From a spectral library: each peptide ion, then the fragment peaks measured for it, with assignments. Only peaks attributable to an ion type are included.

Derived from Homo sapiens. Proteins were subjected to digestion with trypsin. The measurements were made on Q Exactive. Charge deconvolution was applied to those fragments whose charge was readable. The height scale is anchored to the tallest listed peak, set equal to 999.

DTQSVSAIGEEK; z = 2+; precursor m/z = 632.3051
101.071	535	immonium Q
102.056	79	immonium E
129.103	283	y1-H2O
130.087	107	y1-NH3
147.113	220	y1
189.087	365	a2
199.072	600	b2-H2O
217.082	216	b2
258.146	269	y2-H2O
276.156	270	y2
327.130	230	b3-H2O
387.188	97	y3-H2O
414.162	263	b4-H2O
432.173	94	b4
462.220	551	y4
575.305	304	y5
646.342	227	y6
733.372	999	y7
832.442	259	y8
919.475	421	y9
1029.521	229	y10-H2O
1030.498	76	y10-NH3
Confidence: 99%

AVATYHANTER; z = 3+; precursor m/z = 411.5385
102.055	158	immonium E
110.072	548	immonium H
112.087	82	immonium R-NH3
136.076	634	immonium Y
143.118	999	a2
145.097	73	internal AT-CO
155.082	47	internal AT-H2O
157.109	40	y1-H2O
158.092	98	y1-NH3
171.113	235	b2
173.093	78	internal AT
175.119	616	y1
209.105	73	internal HA
273.135	40	internal YH-CO
301.129	91	internal YH
519.255	165	y4
590.290	555	y5
727.349	910	y6
890.411	231	y7
1062.497	80	y9
Confidence: 99%

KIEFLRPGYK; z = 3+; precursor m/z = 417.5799
102.056	194	immonium E
112.087	59	immonium R-NH3
120.081	440	immonium F
129.103	999	y1-H2O
130.087	380	y1-NH3
136.076	241	immonium Y
147.113	318	y1
177.113	98	b3-H2O^2
464.252	99	y4
561.820	64	y9^2
620.353	48	y5
733.436	72	y6
880.506	63	y7
991.538	157	y8-H2O
1009.549	188	y8
Confidence: 99%

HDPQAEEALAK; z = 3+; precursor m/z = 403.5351
101.071	66	immonium Q
102.055	451	immonium E
110.072	240	immonium H
129.103	999	y1-H2O
130.087	690	y1-NH3
147.113	851	y1
200.140	49	y2-H2O
218.150	341	y2
239.606	57	b4^2
253.094	990	b2
312.118	46	internal AEE-H2O
314.171	50	internal EAL
330.130	94	internal AEE
331.234	128	y3
332.136	87	b3-H2O
350.146	204	b3
385.209	77	internal EALA
461.176	69	b4-NH3
478.205	244	b4
531.313	242	y5
532.214	64	b5-NH3
549.242	85	b5
642.345	72	y6-H2O
660.357	113	y6
731.392	63	y7
Confidence: 99%